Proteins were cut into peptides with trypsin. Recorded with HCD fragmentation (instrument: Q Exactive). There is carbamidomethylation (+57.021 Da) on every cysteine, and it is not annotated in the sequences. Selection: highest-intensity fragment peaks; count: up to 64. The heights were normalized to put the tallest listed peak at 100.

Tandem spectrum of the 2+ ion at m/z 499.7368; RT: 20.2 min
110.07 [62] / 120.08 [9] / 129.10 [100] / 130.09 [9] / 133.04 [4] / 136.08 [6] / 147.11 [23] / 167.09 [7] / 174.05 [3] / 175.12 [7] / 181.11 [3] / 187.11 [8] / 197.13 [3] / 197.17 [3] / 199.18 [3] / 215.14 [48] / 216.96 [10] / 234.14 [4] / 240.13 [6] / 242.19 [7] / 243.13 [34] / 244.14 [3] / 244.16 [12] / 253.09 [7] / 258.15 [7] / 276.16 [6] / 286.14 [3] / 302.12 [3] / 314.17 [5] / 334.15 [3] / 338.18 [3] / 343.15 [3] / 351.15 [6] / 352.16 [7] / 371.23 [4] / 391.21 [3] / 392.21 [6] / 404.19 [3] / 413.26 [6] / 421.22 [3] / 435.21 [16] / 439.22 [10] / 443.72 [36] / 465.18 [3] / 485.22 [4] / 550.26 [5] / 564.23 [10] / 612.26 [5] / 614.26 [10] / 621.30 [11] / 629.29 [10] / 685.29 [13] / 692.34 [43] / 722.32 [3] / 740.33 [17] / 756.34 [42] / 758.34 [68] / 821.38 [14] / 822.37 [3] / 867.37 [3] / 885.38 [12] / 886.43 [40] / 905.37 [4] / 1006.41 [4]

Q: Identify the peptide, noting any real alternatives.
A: LEAAEM(ox)YR
Probability: 99%
Other possibilities: none

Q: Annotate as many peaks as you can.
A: a2 215.14, y6-CH4SO 692.34, y6 756.34, b2 243.13, y7-CH4SO 821.38, y5 685.29, y7 885.38, y5-CH4SO 621.30, y4 614.26, y1 175.12, imm Y 136.08, b3 314.17, y4-CH4SO 550.26, y3 485.22, y7-H2O 867.37, y5^2+ 343.15, y5-H2O^2+ 334.15, y3-CH4SO 421.22, y2 338.18

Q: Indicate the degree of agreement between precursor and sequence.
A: +5.2 ppm, based on a calculated m/z of 499.7342.

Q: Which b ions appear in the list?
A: b2 and b3.